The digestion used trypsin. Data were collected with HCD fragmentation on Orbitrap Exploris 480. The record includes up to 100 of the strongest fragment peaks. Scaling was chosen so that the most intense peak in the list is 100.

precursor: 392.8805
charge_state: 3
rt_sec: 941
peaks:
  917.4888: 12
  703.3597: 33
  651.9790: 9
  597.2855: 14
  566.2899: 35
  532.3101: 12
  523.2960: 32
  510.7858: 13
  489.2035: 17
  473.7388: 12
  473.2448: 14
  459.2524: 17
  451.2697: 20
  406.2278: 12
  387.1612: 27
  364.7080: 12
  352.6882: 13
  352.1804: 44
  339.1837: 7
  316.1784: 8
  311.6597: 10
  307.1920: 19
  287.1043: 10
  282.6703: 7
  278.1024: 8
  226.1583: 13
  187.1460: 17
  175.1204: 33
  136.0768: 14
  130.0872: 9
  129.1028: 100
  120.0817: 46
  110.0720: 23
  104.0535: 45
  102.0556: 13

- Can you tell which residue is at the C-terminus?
  R (arginine).

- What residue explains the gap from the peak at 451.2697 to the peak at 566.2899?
  That is a gap of 115.0202, so it matches aspartate (D) (residue mass 115.0269).

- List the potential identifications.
  MKTIHDYLR (99%)

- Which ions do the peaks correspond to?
  104.0535 imm. M; 352.1804 y5++; 566.2899 y4; 175.1204 y1; 703.3597 y5; 523.2960 y8++; 110.0720 imm. H; 451.2697 y3; 459.2524 y7++; 136.0768 imm. Y; 917.4888 y7

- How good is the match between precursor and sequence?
  Since the calculated m/z is 392.8780, the error works out to +6.4 ppm.

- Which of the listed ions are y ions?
  y1, y3, y4, y5, y7 and y8.

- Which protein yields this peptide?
  Transcription-repair-coupling factor (mfd, A0A8S0XAI6), residues 1 to 9.

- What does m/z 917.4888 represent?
  You are looking at y7 at m/z 917.4888, which corresponds to the last 7 residues (TIHDYLR), charge 1+.